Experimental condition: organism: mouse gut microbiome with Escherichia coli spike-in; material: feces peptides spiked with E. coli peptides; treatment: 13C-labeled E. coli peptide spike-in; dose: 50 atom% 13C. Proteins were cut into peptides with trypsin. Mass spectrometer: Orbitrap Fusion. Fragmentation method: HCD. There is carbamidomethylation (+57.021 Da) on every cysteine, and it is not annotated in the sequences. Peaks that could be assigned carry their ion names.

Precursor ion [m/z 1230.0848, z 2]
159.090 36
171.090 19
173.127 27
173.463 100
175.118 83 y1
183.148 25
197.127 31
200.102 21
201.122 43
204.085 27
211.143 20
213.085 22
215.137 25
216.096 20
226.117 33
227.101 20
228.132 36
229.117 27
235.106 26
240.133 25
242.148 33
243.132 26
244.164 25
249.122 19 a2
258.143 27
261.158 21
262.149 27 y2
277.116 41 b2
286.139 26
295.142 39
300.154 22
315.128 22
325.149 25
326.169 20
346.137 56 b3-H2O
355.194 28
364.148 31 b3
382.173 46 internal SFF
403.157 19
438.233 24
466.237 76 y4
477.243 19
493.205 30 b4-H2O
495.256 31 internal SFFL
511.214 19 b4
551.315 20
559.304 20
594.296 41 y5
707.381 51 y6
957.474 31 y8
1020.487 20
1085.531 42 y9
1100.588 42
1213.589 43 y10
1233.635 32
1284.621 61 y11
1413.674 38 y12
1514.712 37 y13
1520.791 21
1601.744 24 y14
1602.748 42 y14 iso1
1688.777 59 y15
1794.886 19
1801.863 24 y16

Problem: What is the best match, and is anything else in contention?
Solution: FESFFLSSTEAQQSYLQGFSR
Estimated probability: 99%

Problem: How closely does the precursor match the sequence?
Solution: Since the calculated m/z is 1230.0793, the error works out to +4.4 ppm.

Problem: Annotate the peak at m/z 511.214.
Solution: Ion: b4. m/z: 511.214. Corresponds to the first 4 residues (FESF), charge 1+.

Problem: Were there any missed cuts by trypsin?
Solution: No, none.

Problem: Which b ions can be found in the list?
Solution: b2, b3 and b4.